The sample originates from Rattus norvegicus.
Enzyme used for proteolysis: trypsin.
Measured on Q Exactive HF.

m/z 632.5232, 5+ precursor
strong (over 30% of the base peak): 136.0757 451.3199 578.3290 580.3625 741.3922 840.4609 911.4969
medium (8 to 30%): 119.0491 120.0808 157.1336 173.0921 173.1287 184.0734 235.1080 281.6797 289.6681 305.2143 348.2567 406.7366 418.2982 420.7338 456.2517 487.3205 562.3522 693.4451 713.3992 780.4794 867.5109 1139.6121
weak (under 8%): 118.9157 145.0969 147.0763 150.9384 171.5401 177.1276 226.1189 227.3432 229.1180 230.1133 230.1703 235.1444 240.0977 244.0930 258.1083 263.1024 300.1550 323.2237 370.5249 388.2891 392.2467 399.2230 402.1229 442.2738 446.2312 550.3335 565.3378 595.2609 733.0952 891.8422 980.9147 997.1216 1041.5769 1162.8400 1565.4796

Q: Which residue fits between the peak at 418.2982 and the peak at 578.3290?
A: The step is 160.0308; cysteine (C) with carbamidomethylation has residue mass 160.0306 and matches it.

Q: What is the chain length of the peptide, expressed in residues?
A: It contains 23 residues.

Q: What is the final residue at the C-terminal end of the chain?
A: It is lysine (K).

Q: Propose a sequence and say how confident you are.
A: [TMTpro]-LC[Carbamidomethyl]YVALDFEQEMATAASSSSLEK[TMTpro]
ID confidence: high, 99%
Not ruled out: none

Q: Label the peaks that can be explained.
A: 451.3199 y1, 580.3625 y2, 693.4451 y3, 780.4794 y4, 867.5109 y5, 1041.5769 y7, 418.2982 b1, 578.3290 b2, 741.3922 b3, 840.4609 b4, 911.4969 b5, 1139.6121 b7, 562.3522 y2-H2O, 281.6797 y2-H2O^2, 550.3335 a2, 713.3992 a3, 145.0969 int. AT-CO, 173.0921 int. AT, 229.1180 int. LD, 230.1133 int. AAS, 235.1080 int. DF-CO, 240.0977 int. EQ-H2O, 258.1083 int. EQ, 263.1024 int. DF, 300.1550 int. ALD, 399.2230 int. VALD, 120.0808 Imm-F, 136.0757 Imm-Y, 305.2143 intact tag

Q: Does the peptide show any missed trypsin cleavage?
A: No, none.